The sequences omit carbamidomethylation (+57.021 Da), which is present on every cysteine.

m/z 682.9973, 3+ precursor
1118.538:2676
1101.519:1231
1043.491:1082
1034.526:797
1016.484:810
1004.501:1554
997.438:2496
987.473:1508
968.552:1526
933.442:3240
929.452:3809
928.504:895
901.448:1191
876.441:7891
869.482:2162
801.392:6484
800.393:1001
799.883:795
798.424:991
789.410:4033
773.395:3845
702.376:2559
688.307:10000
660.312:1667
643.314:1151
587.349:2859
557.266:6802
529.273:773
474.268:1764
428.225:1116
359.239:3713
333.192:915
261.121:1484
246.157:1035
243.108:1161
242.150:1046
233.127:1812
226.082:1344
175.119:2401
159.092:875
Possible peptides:
#1 RAAEEMLQNQSSDLDLAR, secure, 99%
Chemical formula: C82H139N27O32S | Theoretical neutral mass: 2045.9800 Da | Precursor error: -4.9 ppm | Bond coverage: 14 of 17 | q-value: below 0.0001 | Observed mass: 2045.970 Da | Stretches of unproven order: R1-E4
Marked peaks:
y1 175.119
internal-LQ 242.150
internal-QN 243.108
y2 246.157
y3 359.239
b4 428.225
y4 474.268
a5 529.273
b5 557.266
y5 587.349
a6 660.312
b6 688.307
y6 702.376
a7 773.395
y7 789.410
b7 801.392
y8 876.441
b8 929.452
y9-NH3 987.473
y9 1004.501
b9 1043.491
y10-NH3 1101.519
y10 1118.538

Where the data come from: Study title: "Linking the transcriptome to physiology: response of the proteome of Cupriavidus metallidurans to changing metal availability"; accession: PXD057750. The origin of the sample is Cupriavidus metallidurans CH34. Sample conditions: medium: Tris-buffered mineral salt medium with sodium gluconate. Digestion protease: trypsin. The instrument was Orbitrap Exploris 480, and the fragmentation method was HCD.